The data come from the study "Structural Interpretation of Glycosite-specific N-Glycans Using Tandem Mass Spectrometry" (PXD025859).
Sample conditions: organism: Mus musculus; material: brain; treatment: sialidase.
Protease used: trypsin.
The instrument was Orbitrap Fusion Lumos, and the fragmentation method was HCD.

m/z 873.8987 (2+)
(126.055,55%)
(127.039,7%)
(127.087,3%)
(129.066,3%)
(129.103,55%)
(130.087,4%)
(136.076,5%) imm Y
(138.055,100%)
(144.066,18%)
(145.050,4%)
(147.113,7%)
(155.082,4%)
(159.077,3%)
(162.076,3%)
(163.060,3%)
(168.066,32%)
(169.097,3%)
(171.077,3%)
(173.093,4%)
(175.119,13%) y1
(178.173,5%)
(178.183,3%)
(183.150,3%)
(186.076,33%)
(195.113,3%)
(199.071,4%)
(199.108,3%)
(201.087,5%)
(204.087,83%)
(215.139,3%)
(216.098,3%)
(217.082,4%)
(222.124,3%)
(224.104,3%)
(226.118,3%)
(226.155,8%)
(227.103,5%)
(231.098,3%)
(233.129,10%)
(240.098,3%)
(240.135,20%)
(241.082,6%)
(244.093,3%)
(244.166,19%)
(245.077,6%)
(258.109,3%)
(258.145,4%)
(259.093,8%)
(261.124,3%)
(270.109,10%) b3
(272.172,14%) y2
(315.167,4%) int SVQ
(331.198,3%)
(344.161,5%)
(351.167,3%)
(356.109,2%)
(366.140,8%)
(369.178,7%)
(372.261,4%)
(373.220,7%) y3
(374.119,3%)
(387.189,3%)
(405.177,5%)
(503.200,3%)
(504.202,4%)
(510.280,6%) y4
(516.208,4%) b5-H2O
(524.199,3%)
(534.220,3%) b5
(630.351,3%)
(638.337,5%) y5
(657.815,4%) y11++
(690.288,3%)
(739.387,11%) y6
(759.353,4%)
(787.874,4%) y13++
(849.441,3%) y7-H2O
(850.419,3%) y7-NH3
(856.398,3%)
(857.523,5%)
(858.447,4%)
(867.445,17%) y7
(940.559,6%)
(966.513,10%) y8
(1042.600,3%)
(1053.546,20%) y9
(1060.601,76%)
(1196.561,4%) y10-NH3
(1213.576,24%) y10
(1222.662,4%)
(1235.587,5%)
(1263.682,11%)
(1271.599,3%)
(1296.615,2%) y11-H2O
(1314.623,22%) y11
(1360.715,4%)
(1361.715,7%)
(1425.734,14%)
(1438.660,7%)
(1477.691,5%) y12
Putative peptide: DGPYTC[Carbamidomethyl]SVQTQHTPR
Confidence in the match: high, 99%
Modifications: carbamidomethylation on C6 | Monoisotopic mass: 1745.7791 Da | Precursor mass error: +2.1 ppm | Share of listed intensity explained: 20% | Cleavage: one end was not made by the enzyme | Order taken from the database: D1-G2